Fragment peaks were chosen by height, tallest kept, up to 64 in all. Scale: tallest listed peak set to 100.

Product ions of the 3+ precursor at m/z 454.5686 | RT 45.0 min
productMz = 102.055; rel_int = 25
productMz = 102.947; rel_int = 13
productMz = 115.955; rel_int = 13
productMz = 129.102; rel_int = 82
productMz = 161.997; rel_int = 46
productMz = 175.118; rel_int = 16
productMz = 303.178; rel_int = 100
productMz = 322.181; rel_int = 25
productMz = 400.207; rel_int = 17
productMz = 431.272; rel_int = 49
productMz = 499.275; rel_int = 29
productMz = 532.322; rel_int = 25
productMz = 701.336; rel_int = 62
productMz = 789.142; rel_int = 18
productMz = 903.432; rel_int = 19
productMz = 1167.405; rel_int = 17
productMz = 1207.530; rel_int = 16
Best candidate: RWGVSDETKGAR 99%
Molecular formula: C57H92N20O19
Calculated mass: 1360.6848 Da
Mass error: -0.6 ppm
Matched intensity: 61%
Neutral mass: 1360.684 Da
Order not shown by the fragments: R1-G3, S5-D6, G10-A11
Labelled peaks:
y1 175.12
y3 303.18
y4 431.27
y5 532.32
b3 400.21
b4 499.28
b6 701.34
y6-H2O^2 322.18
E immonium 102.06

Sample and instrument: The study covers Leishmania tarentolae and Trypanosoma cruzi cruzi. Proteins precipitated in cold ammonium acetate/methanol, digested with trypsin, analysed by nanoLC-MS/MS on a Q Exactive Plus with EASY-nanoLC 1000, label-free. Digestion protease: trypsin.